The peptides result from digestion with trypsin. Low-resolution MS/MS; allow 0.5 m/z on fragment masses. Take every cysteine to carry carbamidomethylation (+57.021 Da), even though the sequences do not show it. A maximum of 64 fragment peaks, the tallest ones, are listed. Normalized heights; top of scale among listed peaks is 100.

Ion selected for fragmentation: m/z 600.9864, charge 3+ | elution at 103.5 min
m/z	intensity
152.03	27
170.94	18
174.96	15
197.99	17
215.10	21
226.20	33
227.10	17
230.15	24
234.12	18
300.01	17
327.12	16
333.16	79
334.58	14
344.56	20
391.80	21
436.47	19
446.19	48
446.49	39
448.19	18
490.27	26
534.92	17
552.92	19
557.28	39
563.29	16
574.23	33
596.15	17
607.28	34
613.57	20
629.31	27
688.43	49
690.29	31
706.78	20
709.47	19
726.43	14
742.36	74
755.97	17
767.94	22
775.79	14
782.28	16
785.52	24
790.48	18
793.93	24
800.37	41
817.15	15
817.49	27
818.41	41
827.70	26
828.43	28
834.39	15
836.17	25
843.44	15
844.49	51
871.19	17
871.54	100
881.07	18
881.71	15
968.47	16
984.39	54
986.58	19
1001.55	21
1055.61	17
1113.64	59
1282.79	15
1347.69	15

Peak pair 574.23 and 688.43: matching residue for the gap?
With a residue mass of 114.04, asparagine (N) matches the gap of 114.20.

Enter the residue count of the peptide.
15 residues in total.

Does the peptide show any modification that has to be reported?
No, there is none to report.

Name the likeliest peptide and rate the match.
#1 LTERLEELENQLASR (0.99)

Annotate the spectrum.
174.96 (y1), 215.10 (b2), 333.16 (y3), 436.47 (b7++), 446.19 (y4), 557.28 (b9++), 574.23 (y5), 613.57 (b5), 688.43 (y6), 742.36 (b6), 793.93 (y13++), 817.49 (y7), 844.49 (y14++), 871.54 (b7), 984.39 (b8), 1113.64 (b9)

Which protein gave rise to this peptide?
Matrilin-4 (Matn4, O89029), residues 609 to 623.